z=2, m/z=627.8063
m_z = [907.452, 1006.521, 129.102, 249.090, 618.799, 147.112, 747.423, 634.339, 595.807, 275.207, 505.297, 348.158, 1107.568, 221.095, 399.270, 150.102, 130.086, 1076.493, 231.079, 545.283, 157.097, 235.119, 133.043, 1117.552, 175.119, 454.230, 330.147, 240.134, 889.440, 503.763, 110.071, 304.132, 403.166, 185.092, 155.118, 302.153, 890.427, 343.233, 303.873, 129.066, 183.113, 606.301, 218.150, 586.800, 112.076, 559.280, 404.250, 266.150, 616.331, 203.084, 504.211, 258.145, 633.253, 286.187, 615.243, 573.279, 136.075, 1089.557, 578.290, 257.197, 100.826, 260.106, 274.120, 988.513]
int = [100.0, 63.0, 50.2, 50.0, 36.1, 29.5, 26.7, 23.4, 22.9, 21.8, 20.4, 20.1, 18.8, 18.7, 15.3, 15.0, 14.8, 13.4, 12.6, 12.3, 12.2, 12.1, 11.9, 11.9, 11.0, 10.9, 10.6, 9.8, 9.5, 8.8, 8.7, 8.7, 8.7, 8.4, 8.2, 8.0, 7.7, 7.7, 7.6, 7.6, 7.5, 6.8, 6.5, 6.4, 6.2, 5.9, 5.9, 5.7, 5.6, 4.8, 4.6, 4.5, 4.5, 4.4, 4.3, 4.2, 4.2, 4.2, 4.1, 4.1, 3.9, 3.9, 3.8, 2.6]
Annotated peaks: 147.11 (y1 +K); 275.21 (y2 +K); 404.25 (y3 +E); 505.30 (y4 +T); 634.34 (y5 +E); 747.42 (y6 +L); 907.45 (y7 +C(cam)); 454.23 (y7^2+); 1006.52 (y8 +V); 503.76 (y8^2+); 1107.57 (y9 +T); 249.09 (b2 +M(ox)T); 348.16 (b3 +V); 129.10 (y1-H2O); 130.09 (y1-NH3); 257.20 (y2-H2O); 616.33 (y5-H2O); 889.44 (y7-H2O); 890.43 (y7-NH3); 988.51 (y8-H2O); 1089.56 (y9-H2O); 545.28 (y9-H2O^2+); 185.09 (b2-CH4SO); 231.08 (b2-H2O); 330.15 (b3-H2O); 221.10 (a2); 595.81 (precursor-CH4SO^2+); 618.80 (precursor-H2O^2+); 240.13 (internal EK-H2O); 258.15 (internal EK); 260.11 (internal VC(cam)); 274.12 (internal C(cam)L); 403.17 (internal C(cam)LE); 504.21 (internal C(cam)LET); 133.04 (immonium C(cam))
Top hit: M(ox)TVC(cam)LETEKK
Est. probability: 99%
Could also be: n/a
Elemental formula: C51H91N13O19S2
Precursor error: -1.2 ppm
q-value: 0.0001
Source protein: Biliverdin reductase A (BLVRA, P53004)
Protein's organism: Homo sapiens
Precursor neutral mass: 1253.598 Da

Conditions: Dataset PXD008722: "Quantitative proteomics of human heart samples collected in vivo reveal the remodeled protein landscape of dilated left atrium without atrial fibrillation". The sample is from Homo sapiens. The sample: material: right atrium biopsy; clinical group: mitral valve regurgitation; fraction: 2. Proteins were digested with trypsin. Instrument = Q Exactive; fragmentation = HCD.